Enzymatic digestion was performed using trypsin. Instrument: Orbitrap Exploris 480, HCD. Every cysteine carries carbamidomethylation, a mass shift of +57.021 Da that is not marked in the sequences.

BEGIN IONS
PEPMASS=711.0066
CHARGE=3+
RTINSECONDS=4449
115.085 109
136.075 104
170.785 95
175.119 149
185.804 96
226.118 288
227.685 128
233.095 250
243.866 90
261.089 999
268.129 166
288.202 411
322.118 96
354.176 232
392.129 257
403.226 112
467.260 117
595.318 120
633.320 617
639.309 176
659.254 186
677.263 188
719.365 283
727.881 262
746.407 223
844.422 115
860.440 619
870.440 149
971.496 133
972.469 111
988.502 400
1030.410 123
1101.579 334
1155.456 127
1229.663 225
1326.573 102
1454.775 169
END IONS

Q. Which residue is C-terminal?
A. Arginine, i.e. R.

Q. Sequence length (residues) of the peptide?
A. It has 18 residues.

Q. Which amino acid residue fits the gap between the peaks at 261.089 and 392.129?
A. Gap: 131.040 | Match: methionine (M) | Residue mass: 131.040

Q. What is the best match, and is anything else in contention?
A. MEMPSTPQQLQNLTEDIR
Confidence: near certain, 99%

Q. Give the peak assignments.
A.
- 261.089: b2
- 860.440: y7
- 633.320: y5
- 288.202: y2
- 988.502: y8
- 1101.579: y9
- 226.118: int. PQ
- 719.365: y12-NH3^2+
- 727.881: y12^2+
- 392.129: b3
- 233.095: a2
- 354.176: int. PQQ
- 1229.663: y10
- 746.407: y6
- 677.263: b6
- 659.254: b6-H2O
- 639.309: int. PSTPQQ
- 1454.775: y12
- 175.119: y1
- 870.440: y15^2+
- 971.496: y8-NH3
- 595.318: int. PQQLQ
- 467.260: int. PQQL
- 403.226: y3

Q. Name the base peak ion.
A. It is b2 at m/z 261.089: the first 2 residues (ME), charge 1+.

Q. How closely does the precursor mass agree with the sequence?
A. Compared with the calculated m/z (711.0101), the error amounts to -5.0 ppm.